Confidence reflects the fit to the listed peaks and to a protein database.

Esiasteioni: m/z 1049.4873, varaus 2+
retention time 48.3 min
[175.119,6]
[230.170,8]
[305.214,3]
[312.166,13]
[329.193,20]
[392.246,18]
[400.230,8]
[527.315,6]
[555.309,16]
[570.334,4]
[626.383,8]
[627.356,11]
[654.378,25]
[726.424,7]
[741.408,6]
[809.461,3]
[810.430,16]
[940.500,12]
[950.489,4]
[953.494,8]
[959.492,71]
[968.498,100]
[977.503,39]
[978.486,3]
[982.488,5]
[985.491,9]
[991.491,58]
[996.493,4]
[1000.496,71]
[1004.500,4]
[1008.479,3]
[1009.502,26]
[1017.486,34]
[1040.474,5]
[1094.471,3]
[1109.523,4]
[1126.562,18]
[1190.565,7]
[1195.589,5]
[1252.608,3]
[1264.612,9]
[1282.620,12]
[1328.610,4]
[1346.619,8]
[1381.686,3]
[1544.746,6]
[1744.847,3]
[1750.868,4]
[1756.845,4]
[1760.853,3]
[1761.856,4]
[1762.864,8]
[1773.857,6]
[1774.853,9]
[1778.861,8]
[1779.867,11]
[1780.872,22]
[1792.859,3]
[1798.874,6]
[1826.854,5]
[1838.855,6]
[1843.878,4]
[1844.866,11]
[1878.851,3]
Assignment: (tmtpro)-SYVSS(ph)GEMM(ox)VGGLAPGR
Match probability: 50%
Competing matches: (tmtpro)-SYVSS(ph)GEM(ox)MVGGLAPGR (confidence 45%)
Protein: Glial fibrillary acidic protein (GFAP, P14136)
Residues: 13-29
Observed mass: 2096.960 Da
Peak identities (top candidate): 175.119 -> y1, 329.193 -> y3, 400.230 -> y4, 570.334 -> y6, 627.356 -> y7, 726.424 -> y8, 1004.500 -> y10, 1190.565 -> y12, 392.246 -> b1, 555.309 -> b2, 654.378 -> b3, 741.408 -> b4, 1094.471 -> b7, 312.166 -> y3-NH3, 809.461 -> y9-CH4SO, 940.500 -> y10-CH4SO, 1126.562 -> y12-CH4SO, 1346.619 -> y14-H3PO4, 810.430 -> b5-H3PO4, 996.493 -> b7-H3PO4, 527.315 -> a2, 626.383 -> a3, 1000.496 -> precursor-H3PO4^2, 1017.486 -> precursor-CH4SO^2, 1040.474 -> precursor-H2O^2, 305.214 -> tag ion

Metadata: Sample species: Homo sapiens. Enzyme used for proteolysis: trypsin. Instrument: Orbitrap Ascend; fragmentation: HCD.